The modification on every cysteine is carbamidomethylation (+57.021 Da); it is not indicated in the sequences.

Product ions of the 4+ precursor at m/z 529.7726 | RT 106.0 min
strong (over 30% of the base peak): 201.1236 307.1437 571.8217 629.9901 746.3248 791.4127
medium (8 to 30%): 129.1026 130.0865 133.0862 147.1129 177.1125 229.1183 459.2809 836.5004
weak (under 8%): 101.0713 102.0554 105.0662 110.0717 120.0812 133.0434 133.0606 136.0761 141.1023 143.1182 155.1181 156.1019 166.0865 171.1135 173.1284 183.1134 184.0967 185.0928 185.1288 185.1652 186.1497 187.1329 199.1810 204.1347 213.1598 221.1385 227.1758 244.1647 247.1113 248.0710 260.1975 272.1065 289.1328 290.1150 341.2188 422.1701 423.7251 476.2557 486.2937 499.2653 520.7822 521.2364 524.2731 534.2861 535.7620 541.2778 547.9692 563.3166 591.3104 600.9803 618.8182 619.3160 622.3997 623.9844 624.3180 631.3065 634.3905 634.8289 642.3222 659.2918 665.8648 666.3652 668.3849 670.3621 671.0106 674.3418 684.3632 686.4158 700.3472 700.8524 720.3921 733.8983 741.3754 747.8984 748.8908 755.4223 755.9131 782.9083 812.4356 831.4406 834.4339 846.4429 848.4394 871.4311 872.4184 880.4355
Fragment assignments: y1 147.1129; y2 307.1437; y3 422.1701; y4 521.2364; y10^2 571.8217; y15^3 600.9803; y16^3 629.9901; b2 229.1183; b13^2 748.8908; y1-18 129.1026; y1-17 130.0865; y2-18 289.1328; y2-17 290.1150; y14-17^2 812.4356; a2 201.1236; int SC 248.0710; int LNRD 499.2653; int PARVVV 622.3997; immonium C(cam) 133.0434
Suggested sequence: DISCLNRDPARVVVVDCK (90%)
Mods: only the fixed ones
Precursor error: +2.3 ppm
Matched intensity: 48%
Bond coverage: 8 of 17
From protein: Mitochondrial import inner membrane translocase subunit TIM50 (TIMM50, Q3ZCQ8)
Location: 233-250
Taxon: Homo sapiens
Observed mass: 2115.061 Da
Order taken from the database: D1-I2, C4-D8, P9-V13

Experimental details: Sample: Homo sapiens. Recorded for this sample: method: Q Exactive, LC-MS/MS. The protein sample was treated with trypsin for digestion. Ion dissociation was performed by HCD.